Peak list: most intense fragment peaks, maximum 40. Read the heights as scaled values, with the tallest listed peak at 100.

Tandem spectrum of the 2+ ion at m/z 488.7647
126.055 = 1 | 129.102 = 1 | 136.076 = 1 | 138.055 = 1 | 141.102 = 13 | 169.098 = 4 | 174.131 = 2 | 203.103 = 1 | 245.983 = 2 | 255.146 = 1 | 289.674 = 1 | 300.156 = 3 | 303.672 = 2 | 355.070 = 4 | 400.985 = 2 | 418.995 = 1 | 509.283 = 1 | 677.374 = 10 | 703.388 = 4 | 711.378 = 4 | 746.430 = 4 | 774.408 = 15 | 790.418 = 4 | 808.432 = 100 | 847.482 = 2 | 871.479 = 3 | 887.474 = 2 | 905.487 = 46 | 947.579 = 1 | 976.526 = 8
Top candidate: APPTRGPPPS (prob. 98%)
Modified residues: none; Chemical formula: C43H69N13O13; Matched intensity: 82%; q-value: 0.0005; Observed mass: 975.515 Da
Annotation: a2 = 141.102; b2 = 169.098; y2 = 203.103; y3 = 300.156; int PPTRG = 509.283; b7 = 677.374; y7 = 711.378; y8-H2O = 790.418; y8 = 808.432; b9 = 871.479; y9-H2O = 887.474; y9 = 905.487; prec = 976.526

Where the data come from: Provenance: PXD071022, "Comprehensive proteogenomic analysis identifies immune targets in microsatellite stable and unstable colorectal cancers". Biological source: Homo sapiens. No protease was added before measurement. The instrument used was Orbitrap Ascend.